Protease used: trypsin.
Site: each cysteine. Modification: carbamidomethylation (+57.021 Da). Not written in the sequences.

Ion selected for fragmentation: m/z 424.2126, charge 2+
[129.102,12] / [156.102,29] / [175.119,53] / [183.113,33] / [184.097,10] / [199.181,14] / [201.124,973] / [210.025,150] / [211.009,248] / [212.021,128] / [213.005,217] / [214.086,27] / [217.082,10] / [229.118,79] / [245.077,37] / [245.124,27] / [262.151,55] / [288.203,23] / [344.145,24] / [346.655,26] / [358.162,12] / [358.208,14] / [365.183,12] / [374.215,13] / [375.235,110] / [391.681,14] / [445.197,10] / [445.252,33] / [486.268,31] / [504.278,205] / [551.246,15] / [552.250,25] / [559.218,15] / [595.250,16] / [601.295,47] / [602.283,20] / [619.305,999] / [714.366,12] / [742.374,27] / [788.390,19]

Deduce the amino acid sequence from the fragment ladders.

Converting the precursor at m/z 424.2126 (2+) to neutral mass gives 846.411 Da.

y ladder (C-terminus first), start = water + proton (19.018):
y1 175.119: +156.101 = R
y2 262.151: +87.032 = S
y3 375.235: +113.084 = L/I
y4 504.278: +129.043 = E
y5 619.305: +115.027 = D
How far from the last y ion to MH+? 228.11 = possibly D + L/I, or E + V, or M + P

b ions read from the N-terminal end; the starting point is a proton (1.007):
b2 229.118: +228.111 = possibly D + L/I, or E + V, or M + P
b3 344.145: +115.027 = D

Sequence with mass gaps: [gap 228.111]DELSR. L stands for leucine or isoleucine, which have the same mass.

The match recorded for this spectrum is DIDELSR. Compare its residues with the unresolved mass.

- DI: calculated 228.111, observed 228.111
Total: 846.408 Da calculated, 846.411 Da from the precursor.

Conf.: confident
Labelled peaks:
- 175.119: y1
- 201.124: a2
- 217.082: DE-CO internal
- 229.118: b2
- 245.077: DE internal
- 245.124: y2-NH3
- 262.151: y2
- 344.145: b3
- 358.162: IDE internal
- 358.208: y3-NH3
- 375.235: y3
- 486.268: y4-H2O
- 504.278: y4
- 601.295: y5-H2O
- 602.283: y5-NH3
- 619.305: y5